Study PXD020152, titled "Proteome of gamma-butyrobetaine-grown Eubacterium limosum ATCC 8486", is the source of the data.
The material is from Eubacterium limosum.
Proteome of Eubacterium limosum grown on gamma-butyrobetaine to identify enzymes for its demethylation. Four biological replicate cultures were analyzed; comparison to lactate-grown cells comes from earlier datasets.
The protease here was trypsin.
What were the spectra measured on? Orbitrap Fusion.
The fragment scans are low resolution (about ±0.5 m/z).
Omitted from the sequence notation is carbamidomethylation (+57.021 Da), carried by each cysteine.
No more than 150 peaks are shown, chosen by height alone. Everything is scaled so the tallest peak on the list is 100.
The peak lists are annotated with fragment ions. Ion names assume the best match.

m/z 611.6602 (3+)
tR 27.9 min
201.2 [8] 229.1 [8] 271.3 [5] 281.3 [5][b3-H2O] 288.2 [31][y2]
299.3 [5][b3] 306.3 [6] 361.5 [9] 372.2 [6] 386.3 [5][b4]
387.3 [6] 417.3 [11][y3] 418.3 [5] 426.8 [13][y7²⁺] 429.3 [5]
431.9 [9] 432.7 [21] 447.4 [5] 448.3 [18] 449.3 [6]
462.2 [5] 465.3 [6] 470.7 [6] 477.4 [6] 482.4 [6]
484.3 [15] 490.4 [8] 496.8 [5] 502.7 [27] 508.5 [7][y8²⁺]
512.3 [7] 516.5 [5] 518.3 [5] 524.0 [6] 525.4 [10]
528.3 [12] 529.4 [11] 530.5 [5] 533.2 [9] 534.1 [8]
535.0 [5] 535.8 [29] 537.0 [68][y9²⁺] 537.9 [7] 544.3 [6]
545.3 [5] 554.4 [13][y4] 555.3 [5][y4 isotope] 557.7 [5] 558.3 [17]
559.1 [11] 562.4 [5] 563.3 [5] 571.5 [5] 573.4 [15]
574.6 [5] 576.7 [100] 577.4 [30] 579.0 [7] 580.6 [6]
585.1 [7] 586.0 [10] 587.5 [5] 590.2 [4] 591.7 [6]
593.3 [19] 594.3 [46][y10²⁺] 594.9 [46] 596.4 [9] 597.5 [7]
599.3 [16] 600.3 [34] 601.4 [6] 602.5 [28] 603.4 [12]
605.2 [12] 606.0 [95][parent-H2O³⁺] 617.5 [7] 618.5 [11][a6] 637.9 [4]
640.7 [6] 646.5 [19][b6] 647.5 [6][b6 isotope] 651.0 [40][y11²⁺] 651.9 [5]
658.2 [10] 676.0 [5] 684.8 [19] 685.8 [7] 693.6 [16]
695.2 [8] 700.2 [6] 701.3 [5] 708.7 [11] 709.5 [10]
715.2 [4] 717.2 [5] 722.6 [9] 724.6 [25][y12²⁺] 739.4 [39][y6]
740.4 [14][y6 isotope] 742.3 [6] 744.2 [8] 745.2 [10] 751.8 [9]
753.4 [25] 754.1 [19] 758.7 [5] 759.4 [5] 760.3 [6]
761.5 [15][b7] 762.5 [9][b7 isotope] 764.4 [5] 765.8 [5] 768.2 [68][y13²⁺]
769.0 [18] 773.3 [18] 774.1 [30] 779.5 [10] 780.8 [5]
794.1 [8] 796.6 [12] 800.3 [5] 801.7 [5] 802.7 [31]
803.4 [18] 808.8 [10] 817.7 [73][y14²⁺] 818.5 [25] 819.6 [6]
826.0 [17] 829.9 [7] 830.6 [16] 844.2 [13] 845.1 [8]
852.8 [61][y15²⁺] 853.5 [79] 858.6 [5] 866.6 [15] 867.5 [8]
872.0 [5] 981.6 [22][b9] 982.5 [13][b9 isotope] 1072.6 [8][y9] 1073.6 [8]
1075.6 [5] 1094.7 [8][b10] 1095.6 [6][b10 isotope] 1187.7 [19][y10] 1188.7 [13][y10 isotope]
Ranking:
  KAVSFIN[+0.9840]GYLQGHEIR [near certain, 98%]
Modified residues: deamidation on N7 | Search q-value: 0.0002 | Measured neutral mass: 1831.959 Da | Residues the ladder does not order: Q11-G12, I15-R16